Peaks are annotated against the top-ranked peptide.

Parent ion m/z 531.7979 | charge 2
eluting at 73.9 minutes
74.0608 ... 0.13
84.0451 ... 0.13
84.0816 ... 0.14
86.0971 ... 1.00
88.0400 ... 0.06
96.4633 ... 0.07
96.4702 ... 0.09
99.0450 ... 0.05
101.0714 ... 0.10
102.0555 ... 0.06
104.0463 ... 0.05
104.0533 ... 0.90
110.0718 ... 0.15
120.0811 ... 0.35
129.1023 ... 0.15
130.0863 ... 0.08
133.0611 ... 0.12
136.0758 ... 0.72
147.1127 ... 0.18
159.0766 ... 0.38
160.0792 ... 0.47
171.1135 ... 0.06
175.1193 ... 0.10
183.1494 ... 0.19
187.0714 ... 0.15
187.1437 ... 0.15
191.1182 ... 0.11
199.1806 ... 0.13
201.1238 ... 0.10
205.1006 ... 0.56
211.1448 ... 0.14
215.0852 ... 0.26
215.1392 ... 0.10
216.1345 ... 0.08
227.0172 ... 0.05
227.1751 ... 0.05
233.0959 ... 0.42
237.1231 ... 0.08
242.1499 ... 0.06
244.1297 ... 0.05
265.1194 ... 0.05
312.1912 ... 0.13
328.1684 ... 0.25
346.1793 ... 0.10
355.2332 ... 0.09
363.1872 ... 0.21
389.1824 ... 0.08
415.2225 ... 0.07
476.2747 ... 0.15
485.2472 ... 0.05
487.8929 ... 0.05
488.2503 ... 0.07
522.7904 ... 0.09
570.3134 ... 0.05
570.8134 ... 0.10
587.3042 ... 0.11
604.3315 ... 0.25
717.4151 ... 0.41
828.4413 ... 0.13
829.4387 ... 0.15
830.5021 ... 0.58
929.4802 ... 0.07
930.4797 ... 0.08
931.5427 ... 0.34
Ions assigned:
| m/z | ion |
|---|---|
| 147.11 | y1 |
| 363.19 | y3 |
| 476.27 | y4 |
| 604.33 | y5 |
| 717.42 | y6 |
| 830.50 | y7 |
| 931.54 | y8 |
| 233.10 | b2 |
| 346.18 | b3 |
| 129.10 | y1-18 |
| 130.09 | y1-17 |
| 587.30 | y5-17 |
| 215.09 | b2-18 |
| 328.17 | b3-18 |
| 205.10 | a2 |
| 522.79 | prec-18^2+ |
| 187.14 | int TL-28 |
| 199.18 | int LL-28 |
| 201.12 | int IS |
| 215.14 | int TL |
| 227.18 | int LL |
| 242.15 | int LQ |
| 355.23 | int LLQ |
| 74.06 | Imm-T |
| 84.05 | Imm-E-18 |
| 84.08 | Imm-K-17 |
| 86.10 | Imm-L/I |
| 101.07 | Imm-Q |
| 102.06 | Imm-E |
| 104.05 | Imm-M |
Best hit: MTLLQISEK
Probability: 0.99
Modifications: none
Theoretical neutral mass: 1061.5791 Da
Bonds covered: 7 of 8
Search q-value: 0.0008

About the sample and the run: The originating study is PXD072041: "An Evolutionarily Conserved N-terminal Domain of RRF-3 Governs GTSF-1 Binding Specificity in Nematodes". Species in the dataset: Caenorhabditis briggsae and Pristionchus pacificus. The sample was digested using trypsin. Data were collected with HCD fragmentation on Q Exactive Plus.